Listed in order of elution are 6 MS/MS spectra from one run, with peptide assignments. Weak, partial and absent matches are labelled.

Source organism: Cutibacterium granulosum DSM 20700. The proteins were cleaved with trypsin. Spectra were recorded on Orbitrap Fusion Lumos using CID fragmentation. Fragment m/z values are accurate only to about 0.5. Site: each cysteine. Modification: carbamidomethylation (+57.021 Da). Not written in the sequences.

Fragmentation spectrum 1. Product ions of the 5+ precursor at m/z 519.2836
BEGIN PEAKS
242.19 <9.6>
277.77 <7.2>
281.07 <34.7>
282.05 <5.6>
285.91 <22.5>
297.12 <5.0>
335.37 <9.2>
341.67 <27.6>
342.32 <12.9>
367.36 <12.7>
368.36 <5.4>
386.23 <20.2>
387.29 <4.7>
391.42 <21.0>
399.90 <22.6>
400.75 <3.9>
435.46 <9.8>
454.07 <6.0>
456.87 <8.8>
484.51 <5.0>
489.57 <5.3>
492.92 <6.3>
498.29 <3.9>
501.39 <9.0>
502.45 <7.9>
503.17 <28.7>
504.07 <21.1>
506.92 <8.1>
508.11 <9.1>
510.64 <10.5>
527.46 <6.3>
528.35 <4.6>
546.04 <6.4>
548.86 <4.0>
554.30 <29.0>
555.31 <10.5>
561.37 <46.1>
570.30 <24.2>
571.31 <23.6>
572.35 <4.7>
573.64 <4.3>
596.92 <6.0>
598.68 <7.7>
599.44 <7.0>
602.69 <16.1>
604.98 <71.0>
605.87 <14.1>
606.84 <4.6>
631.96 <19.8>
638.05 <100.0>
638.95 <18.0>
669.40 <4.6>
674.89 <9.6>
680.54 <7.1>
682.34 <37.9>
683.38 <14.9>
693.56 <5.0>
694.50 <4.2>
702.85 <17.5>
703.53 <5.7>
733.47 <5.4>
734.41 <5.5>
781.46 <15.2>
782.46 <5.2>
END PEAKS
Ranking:
1. KGEAPAQVMTADIISHHGHVIRPK (confidence 90%)
Chemical formula: C113H186N36O32S | Theoretical neutral mass: 2591.3755 Da | Share of listed intensity explained: 46% | Bonds covered: 6 of 23 | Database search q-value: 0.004 | From protein: PhoH-like protein (H641_00130, U1FGV4) | Residues whose order the peaks leave open: K1-A4, T10-K24
Peak annotations: 638.05 = y_17+++ | 604.98 = y_16+++ | 561.37 = y_15+++ | 682.34 = b_7 | 554.30 = b_6 | 341.67 = b_7++ | 391.42 = b_8++ | 386.23 = b_4 | 781.46 = b_8 | 683.38 = b_7 13C | 555.31 = b_6 13C | 242.19 = b_5++ | 456.87 = b_9++ | 782.46 = b_8 13C | 297.12 = b_3-H2O | 387.29 = b_4 13C

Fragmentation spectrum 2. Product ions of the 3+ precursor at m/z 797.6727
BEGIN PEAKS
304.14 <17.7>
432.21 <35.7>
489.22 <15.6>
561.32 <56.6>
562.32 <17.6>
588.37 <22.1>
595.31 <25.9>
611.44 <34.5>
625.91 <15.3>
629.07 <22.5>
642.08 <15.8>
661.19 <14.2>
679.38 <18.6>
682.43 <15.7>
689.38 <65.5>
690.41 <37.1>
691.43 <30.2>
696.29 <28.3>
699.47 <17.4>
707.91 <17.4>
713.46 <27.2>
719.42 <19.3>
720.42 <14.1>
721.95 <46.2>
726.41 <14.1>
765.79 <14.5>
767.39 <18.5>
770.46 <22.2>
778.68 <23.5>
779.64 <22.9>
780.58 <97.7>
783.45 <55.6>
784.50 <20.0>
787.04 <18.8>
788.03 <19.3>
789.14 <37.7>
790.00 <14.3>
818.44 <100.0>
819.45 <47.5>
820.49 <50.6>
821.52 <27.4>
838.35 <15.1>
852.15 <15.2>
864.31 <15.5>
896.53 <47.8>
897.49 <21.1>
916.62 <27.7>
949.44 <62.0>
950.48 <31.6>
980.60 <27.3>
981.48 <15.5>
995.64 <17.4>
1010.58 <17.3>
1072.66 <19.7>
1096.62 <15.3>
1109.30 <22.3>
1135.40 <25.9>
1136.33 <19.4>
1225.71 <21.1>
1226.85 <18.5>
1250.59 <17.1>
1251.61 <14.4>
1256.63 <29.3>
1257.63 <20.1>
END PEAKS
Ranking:
1. IGETHEGNATMDWMEQEQER (confidence 99%)
Chemical formula: C97H147N29O38S2 | Theoretical neutral mass: 2389.9903 Da | Share of listed intensity explained: 45% | Bonds covered: 11 of 19 | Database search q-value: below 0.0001 | Residues whose order the peaks leave open: I1-N8, A9-T10
Peak annotations: 818.44 = y_6 | 689.38 = y_5 | 949.44 = y_7 | 561.32 = y_4 | 819.45 = y_6 13C | 721.95 = b_13++ | 690.41 = y_5 13C | 432.21 = y_3 | 950.48 = y_7 13C | 1256.63 = b_12 | 980.60 = b_17++ | 1135.40 = y_8 | 629.07 = b_12++ | 1109.30 = b_19++ | 1257.63 = b_12 13C | 1136.33 = y_8 13C | 304.14 = y_2 | 562.32 = y_4 13C | 1010.58 = b_10 | 1250.59 = y_9 | 682.43 = y_10-H2O++ | 625.91 = y_9++ | 852.15 = b_15++ | 838.35 = b_8 | 1251.61 = y_9 13C

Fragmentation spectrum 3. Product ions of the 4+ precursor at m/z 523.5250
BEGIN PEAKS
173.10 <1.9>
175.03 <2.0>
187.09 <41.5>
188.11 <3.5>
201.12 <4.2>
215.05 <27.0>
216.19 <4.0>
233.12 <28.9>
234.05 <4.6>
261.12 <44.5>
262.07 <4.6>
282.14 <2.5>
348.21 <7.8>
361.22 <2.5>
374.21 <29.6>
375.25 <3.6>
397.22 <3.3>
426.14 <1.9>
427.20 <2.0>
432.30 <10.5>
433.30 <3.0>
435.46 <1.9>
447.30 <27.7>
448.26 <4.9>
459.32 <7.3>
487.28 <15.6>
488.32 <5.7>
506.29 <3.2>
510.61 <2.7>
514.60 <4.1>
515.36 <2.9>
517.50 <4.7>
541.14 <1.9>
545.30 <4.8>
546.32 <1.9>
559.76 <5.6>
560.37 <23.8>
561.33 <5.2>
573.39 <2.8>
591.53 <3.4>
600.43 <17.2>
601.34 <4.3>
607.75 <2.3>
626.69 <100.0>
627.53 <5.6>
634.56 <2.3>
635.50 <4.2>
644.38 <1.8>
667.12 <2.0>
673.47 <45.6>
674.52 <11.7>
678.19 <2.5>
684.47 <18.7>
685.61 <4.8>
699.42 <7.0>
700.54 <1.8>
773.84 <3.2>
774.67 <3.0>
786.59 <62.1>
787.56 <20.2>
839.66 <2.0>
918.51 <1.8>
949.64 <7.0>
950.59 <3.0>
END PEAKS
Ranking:
1. TISIGM[Oxidation]MKPNKDDVIAWR (confidence 55%)
2. TISIGMM[Oxidation]KPNKDDVIAWR (confidence 40%)
Peak annotations (best match): 626.69 = y_16+++ | 187.09 = a_2 | 215.05 = b_2 | 600.43 = b_11-H2O++ | 432.30 = y_3 | 397.22 = b_4-H2O | 773.84 = b_14++ | 433.30 = y_3 13C | 361.22 = y_2

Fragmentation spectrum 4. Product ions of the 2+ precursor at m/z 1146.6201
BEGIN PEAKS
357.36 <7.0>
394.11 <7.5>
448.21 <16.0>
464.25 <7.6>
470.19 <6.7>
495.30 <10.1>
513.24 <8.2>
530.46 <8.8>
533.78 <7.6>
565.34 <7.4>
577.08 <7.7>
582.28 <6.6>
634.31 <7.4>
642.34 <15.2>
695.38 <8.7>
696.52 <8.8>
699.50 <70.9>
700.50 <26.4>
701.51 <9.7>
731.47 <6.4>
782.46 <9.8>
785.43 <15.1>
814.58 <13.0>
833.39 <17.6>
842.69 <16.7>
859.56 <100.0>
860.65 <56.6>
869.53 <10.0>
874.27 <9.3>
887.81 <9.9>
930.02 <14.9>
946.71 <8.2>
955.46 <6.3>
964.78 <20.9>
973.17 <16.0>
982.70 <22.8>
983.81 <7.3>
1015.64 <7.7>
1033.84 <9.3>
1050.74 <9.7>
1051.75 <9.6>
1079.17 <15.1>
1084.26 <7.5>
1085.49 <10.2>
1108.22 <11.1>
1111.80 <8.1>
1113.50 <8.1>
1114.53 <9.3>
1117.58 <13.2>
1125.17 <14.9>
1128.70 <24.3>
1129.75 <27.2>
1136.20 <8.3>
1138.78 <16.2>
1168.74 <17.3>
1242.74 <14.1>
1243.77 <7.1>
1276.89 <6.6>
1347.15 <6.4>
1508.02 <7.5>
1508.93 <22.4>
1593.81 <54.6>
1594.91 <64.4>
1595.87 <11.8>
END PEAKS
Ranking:
1. RLMTPGELTNEHVDAVIAGLR (confidence 90%)
Chemical formula: C98H166N30O31S | Theoretical neutral mass: 2291.2056 Da | Share of listed intensity explained: 30% | Bonds covered: 6 of 20 | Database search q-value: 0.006 | Residues whose order the peaks leave open: R1-M3, T4-E7, L8-N10, H12-V13, A15-R21
Peak annotations: 699.50 = y_7 | 1594.91 = b_14 13C | 1593.81 = b_14 | 700.50 = y_7 13C | 785.43 = b_7 | 1242.74 = b_11 | 814.58 = y_8 | 1050.74 = y_10 | 946.71 = y_18++ | 1113.50 = b_10 | 1508.02 = y_14 | 1243.77 = b_11 13C | 582.28 = b_5-NH3

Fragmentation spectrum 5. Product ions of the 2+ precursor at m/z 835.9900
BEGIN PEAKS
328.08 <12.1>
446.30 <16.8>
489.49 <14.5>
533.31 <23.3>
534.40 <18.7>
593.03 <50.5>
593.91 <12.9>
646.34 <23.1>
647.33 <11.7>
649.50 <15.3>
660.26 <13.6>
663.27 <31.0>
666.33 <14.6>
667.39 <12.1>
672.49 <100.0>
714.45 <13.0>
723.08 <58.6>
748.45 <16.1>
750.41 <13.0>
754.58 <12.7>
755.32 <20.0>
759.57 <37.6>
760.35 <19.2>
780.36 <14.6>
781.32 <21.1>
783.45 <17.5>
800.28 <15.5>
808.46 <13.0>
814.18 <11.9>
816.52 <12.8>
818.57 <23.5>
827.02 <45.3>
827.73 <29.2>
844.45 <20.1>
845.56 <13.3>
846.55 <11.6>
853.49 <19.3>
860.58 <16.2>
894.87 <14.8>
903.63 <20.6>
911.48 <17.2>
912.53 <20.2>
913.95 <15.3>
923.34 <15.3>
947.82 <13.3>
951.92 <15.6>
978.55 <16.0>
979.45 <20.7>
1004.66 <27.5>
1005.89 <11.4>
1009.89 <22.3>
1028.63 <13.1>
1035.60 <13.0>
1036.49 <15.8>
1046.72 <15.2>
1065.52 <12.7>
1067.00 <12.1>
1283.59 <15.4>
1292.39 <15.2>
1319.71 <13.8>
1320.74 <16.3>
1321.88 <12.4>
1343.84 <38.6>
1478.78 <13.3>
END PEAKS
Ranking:
1. LLTPELTGSILSGITR (confidence 99%)
Chemical formula: C74H131N19O24 | Theoretical neutral mass: 1669.9614 Da | Share of listed intensity explained: 36% | Bonds covered: 9 of 15 | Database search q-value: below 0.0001 | Residues whose order the peaks leave open: P4-L6, G13-R16
Peak annotations: 672.49 = y_13++ | 723.08 = y_14++ | 827.02 = p-H2O++ | 1343.84 = y_13 | 759.57 = y_7 | 1004.66 = y_10 | 533.31 = y_5 | 646.34 = y_6 | 903.63 = y_9 | 912.53 = b_9 | 446.30 = y_4 | 649.50 = b_6-H2O | 750.41 = b_7-H2O | 647.33 = y_6 13C | 846.55 = y_8

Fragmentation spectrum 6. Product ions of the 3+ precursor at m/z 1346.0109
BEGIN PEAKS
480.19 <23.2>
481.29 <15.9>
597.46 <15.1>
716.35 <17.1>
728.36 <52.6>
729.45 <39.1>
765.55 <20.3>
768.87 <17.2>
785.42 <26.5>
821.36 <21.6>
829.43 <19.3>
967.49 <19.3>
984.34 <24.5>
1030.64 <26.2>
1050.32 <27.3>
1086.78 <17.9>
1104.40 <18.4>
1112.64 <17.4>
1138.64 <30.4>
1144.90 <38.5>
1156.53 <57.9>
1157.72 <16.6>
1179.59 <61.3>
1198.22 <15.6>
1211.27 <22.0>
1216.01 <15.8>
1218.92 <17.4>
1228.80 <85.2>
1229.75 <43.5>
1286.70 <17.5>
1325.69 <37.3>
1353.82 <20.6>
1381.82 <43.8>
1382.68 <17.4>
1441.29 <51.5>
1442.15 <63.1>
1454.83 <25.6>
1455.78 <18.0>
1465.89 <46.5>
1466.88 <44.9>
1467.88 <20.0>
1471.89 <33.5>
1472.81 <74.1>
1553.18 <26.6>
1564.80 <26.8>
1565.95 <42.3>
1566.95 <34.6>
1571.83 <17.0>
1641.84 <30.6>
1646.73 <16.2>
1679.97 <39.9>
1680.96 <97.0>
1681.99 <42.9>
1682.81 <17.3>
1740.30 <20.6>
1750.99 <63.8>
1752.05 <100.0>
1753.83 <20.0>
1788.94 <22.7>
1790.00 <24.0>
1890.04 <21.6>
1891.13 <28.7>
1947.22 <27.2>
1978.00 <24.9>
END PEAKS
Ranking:
1. [Gln->pyro-Glu]-QLEFNLGFSHPVIVDAPEGITFAVENPTHFSVQGIDK (confidence 90%)
Chemical formula: C186H275N45O56 | Theoretical neutral mass: 4035.0054 Da | Share of listed intensity explained: 42% | Bonds covered: 13 of 36 | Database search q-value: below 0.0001 | From protein: Large ribosomal subunit protein uL6 (rplF, U1G9S0) | Residues whose order the peaks leave open: Q1-L6, S9-H10, P11-I13, P17-I20, A23-V24, E25-N26, P27-K37
Peak annotations: 1228.80 = y_11 | 1750.99 = b_16 | 1179.59 = y_22++ or y_33+++ | 1156.53 = b_10 | 728.36 = b_6 | 1465.89 = b_13 | 1466.88 = b_13 13C | 1229.75 = y_11 13C | 1679.97 = b_15 | 1471.89 = y_13 | 1641.84 = y_15 | 1138.64 = b_10-H2O | 1891.13 = y_17 13C | 1564.80 = b_14 | 1553.18 = y_29++ | 785.42 = b_7 | 1030.64 = y_9 or y_19++ | 1454.83 = y_13-NH3 | 1790.00 = y_16 13C | 1788.94 = y_16 | 1890.04 = y_17 | 1455.78 = y_13-NH3 13C | 1157.72 = b_10 13C | 1198.22 = b_22++ | 597.46 = b_5-H2O